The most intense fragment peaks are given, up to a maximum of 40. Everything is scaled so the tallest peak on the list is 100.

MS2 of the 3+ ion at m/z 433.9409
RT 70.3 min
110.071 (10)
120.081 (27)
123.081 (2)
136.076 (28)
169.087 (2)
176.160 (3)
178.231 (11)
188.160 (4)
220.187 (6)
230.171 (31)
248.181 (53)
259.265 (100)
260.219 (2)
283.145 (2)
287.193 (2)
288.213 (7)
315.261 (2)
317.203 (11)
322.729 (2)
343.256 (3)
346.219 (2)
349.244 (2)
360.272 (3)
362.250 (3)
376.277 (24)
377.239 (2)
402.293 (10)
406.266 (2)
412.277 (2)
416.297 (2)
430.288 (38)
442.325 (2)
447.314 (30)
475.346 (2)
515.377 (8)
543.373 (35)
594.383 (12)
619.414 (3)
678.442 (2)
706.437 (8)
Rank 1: [TMT6plex]-SLIYFAK[TMT6plex] (secure, 99%)
Calculated mass: 1298.8004 Da | Error: +0.4 ppm | Cleavages seen: 6 of 6 | Protein's organism: Bacillus subtilis | Measured neutral mass: 1298.801 Da | Residues the ladder does not order: none
Peak labels:
110.071 (10) [none]
120.081 (27) [imm(F)]
123.081 (2) [none]
136.076 (28) [imm(Y)]
169.087 (2) [none]
176.160 (3) [none]
178.231 (11) [none]
188.160 (4) [none]
220.187 (6) [none]
230.171 (31) [cleaved tag]
248.181 (53) [none]
259.265 (100) [none]
260.219 (2) [none]
283.145 (2) [none]
287.193 (2) [none]
288.213 (7) [none]
315.261 (2) [none]
317.203 (11) [b1]
322.729 (2) [none]
343.256 (3) [none]
346.219 (2) [none]
349.244 (2) [none]
360.272 (3) [none]
362.250 (3) [none]
376.277 (24) [y1]
377.239 (2) [none]
402.293 (10) [a2]
406.266 (2) [none]
412.277 (2) [b2-18]
416.297 (2) [none]
430.288 (38) [b2]
442.325 (2) [none]
447.314 (30) [y2]
475.346 (2) [none]
515.377 (8) [a3]
543.373 (35) [b3]
594.383 (12) [y3]
619.414 (3) [none]
678.442 (2) [a4]
706.437 (8) [b4]

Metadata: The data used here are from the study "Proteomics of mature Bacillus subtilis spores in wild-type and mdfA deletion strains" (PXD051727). organism=Bacillus subtilis PY79. The sample: strain: PY79; material: mature spores; extract: high pH reversed-phase peptide fraction; fraction: 8. Peptides were produced with trypsin as the protease. Tandem mass spectra were obtained on Orbitrap Fusion.